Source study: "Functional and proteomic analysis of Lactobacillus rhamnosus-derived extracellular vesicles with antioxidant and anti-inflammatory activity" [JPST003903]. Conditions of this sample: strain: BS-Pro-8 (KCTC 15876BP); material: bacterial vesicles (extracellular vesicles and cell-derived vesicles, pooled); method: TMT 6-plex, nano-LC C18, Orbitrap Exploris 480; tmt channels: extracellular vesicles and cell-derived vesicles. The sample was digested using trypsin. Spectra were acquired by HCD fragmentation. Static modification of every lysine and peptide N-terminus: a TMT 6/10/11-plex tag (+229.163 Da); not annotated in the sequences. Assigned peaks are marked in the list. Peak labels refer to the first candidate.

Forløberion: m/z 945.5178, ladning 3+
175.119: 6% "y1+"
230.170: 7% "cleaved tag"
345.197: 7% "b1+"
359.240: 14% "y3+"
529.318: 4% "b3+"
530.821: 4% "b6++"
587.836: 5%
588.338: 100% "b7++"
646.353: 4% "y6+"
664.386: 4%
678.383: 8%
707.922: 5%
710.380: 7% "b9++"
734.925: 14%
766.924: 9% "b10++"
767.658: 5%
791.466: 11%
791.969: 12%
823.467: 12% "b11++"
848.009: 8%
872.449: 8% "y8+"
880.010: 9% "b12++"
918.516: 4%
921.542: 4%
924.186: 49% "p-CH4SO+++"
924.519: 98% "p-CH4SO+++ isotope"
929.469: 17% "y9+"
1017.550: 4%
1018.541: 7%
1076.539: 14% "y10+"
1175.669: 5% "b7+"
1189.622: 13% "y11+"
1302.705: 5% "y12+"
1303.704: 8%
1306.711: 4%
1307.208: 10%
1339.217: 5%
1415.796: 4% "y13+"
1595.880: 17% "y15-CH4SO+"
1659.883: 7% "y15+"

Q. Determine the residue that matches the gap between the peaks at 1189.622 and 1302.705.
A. The two peaks differ by 113.083; this matches leucine or isoleucine (L/I), residue mass 113.084.

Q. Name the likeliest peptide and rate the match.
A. DALSSKDPM(ox)IILFGPEATDALR [firm]

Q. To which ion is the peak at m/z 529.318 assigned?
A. The ion b3+ accounts for m/z 529.318: the first 3 residues (DAL), charge 1+.

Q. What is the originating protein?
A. PTS sorbitol transporter subunit IIA (BWR10_04070, A0AAP7FZJ5), residues 13 to 34 (not unique: other genes encoding it, 2).

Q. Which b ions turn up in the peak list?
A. b1, b3, b6, b7, b9, b10, b11 and b12.

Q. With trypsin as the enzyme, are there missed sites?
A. Missed cleavage count: 1; located after K6.